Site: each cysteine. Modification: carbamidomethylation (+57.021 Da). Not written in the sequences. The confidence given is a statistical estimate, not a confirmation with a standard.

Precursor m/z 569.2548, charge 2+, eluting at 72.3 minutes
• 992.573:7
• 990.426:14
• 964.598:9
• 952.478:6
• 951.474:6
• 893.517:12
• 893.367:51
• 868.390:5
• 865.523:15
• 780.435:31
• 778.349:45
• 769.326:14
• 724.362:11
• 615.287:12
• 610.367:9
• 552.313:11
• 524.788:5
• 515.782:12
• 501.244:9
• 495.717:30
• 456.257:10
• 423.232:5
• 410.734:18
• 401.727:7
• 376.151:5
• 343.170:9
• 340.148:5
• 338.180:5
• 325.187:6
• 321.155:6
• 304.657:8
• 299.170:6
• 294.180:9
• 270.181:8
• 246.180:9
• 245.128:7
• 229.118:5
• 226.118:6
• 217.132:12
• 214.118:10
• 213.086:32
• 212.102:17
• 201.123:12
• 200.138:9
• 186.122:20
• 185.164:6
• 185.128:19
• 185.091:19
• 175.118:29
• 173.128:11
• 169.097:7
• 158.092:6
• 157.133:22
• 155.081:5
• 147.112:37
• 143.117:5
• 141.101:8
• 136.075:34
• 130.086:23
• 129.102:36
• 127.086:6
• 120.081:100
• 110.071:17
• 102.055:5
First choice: FPDYNYYR
Reliability: 99%
Molecular formula: C55H68N12O15 | Monoisotopic mass: 1136.4927 Da | Error: +2.1 ppm | Share of listed intensity explained: 38% | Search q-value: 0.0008 | Neutral mass: 1136.495 Da
Peaks accounted for: Imm-F (120.081); Imm-Y (136.075); y1-NH3 (158.092); y1 (175.118); a2 (217.132); b2 (245.128); y2-NH3 (321.155); y2 (338.180); internal PDY (376.151); y7(2+) (495.717); y3 (501.244); y4 (615.287); y5 (778.349); y6 (893.367); y7 (990.426)

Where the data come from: Cleavage enzyme: trypsin. The spectra come from Q Exactive, and fragmentation was by HCD.